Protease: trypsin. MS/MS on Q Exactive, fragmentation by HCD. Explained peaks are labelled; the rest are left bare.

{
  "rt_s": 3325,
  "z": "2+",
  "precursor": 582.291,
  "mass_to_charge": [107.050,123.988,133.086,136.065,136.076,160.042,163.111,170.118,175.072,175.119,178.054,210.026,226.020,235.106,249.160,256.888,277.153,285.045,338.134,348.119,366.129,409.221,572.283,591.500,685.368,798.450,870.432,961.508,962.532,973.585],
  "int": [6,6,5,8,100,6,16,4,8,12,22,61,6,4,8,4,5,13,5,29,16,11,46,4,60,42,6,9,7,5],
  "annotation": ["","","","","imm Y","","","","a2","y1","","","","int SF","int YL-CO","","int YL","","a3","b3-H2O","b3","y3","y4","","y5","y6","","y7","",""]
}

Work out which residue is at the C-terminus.
R, arginine.

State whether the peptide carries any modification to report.
No.

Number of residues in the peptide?
Length: 9 residues.

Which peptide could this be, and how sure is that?
DSYLLYSFR
Confidence: 99%

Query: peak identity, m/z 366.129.
m/z: 366.129 | Ion: b3 | Description: the first 3 residues (DSY), charge 1+

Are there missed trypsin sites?
There are none.

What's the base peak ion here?
Assignment for m/z 136.076: imm Y, i.e. the immonium ion of tyrosine.

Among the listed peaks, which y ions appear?
y1, y3, y4, y5, y6 and y7.